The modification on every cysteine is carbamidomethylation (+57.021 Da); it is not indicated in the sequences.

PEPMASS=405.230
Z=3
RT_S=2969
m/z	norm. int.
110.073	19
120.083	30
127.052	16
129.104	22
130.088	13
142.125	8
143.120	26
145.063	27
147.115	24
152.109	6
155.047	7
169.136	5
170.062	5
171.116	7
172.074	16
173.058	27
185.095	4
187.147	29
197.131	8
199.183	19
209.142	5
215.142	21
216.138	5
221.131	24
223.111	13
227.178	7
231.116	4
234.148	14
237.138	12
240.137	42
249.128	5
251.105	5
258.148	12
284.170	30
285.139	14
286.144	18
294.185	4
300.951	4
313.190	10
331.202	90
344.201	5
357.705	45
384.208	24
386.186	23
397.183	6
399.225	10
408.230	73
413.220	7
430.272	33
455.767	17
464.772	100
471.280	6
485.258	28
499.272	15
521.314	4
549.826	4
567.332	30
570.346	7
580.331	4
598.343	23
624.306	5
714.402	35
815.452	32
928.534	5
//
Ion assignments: 110.07 [H immonium], 120.08 [F immonium], 129.10 [y1-H2O], 130.09 [y1-NH3], 143.12 [internal GI-CO], 145.06 [a2], 147.12 [y1], 155.05 [b2-H2O], 169.14 [internal VP-CO], 171.12 [internal GI], 173.06 [b2], 185.10 [internal PS], 187.15 [internal LT-CO], 197.13 [internal VP], 199.18 [internal IL-CO], 209.14 [internal HV-CO], 215.14 [internal LT], 216.14 [y2-H2O], 221.13 [internal TF-CO], 227.18 [internal IL], 231.12 [internal TF-H2O], 234.15 [y2], 237.14 [internal HV], 249.13 [internal TF], 258.15 [a3], 284.17 [y5 2+], 285.14 [internal FH], 286.14 [b3], 313.19 [y3-H2O], 331.20 [y3], 357.71 [y6 2+], 384.21 [internal FHV], 386.19 [internal TFH], 399.23 [b4], 408.23 [y7 2+], 430.27 [y4], 455.77 [y8-H2O 2+], 464.77 [y8 2+], 485.26 [internal TFHV], 499.27 [internal LTFH], 521.31 [y9 2+], 549.83 [y10 2+], 567.33 [y5], 714.40 [y6], 815.45 [y7], 928.53 [y8]
Candidate: DGILTFHVPSK (99%)
PTMs: none; Molecular formula: C56H88N14O16; Theoretical neutral mass: 1212.6503 Da; Explained intensity: 85%; Backbone bonds with an ion: 10 of 10; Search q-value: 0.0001; Source protein: YvlB/LiaX N-terminal domain-containing protein (RAK27_08825, A0AAW9JT34); Protein positions: 169-179; Protein's organism: Carnobacterium maltaromaticum; Observed mass: 1212.668 Da

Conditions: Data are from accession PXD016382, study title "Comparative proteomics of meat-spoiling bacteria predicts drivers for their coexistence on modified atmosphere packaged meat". Experimental condition: material: bacterial cells; medium: meat simulation medium; time: exponential growth phase. Proteins were proteolysed with trypsin. Instrument: Q Exactive HF-X (fragmentation by HCD).